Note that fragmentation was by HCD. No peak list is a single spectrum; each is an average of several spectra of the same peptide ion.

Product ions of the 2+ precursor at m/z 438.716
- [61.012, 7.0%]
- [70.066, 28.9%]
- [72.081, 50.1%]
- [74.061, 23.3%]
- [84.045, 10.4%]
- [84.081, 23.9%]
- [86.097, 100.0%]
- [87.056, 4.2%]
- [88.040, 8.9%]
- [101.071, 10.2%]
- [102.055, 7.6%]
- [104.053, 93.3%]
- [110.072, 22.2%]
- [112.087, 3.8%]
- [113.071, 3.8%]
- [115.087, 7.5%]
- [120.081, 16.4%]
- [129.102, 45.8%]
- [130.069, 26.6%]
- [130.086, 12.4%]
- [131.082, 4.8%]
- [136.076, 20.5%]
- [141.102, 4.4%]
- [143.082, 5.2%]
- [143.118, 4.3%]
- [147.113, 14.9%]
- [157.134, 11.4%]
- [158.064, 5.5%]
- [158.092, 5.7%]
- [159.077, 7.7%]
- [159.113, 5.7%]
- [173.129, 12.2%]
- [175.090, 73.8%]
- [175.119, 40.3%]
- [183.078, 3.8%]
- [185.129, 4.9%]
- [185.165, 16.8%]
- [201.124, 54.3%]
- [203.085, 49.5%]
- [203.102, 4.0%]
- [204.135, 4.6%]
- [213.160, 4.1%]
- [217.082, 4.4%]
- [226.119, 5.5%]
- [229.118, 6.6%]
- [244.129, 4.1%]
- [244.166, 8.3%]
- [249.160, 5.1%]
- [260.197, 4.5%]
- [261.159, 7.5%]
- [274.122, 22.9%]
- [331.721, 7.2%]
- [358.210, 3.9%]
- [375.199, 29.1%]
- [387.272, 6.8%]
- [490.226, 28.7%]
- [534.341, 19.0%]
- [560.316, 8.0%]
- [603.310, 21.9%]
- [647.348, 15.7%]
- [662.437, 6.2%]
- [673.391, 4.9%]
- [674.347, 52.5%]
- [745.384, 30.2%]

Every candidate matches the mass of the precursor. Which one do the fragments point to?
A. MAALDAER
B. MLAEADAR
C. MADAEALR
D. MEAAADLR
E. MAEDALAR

Option A. Ion matches (b and y): 8 for A, 2 for B, 4 for C, 2 for D and 4 for E.

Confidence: very strong
What each peak is: 84.045: imm(E-H2O); 86.097: imm(L/I); 88.040: imm(D); 102.055: imm(E); 104.053: imm(M); 112.087: imm(R-NH3); 115.087: internal-AA-CO; 143.082: internal-AA; 157.134: internal-AL-CO; 158.092: y1-NH3; 175.090: a2; 175.119: y1; 185.129: internal-AL; 201.124: internal-LD-CO; 203.085: b2; 229.118: internal-LD; 274.122: b3; 375.199: y3; 490.226: y4; 603.310: y5; 674.347: y6; 745.384: y7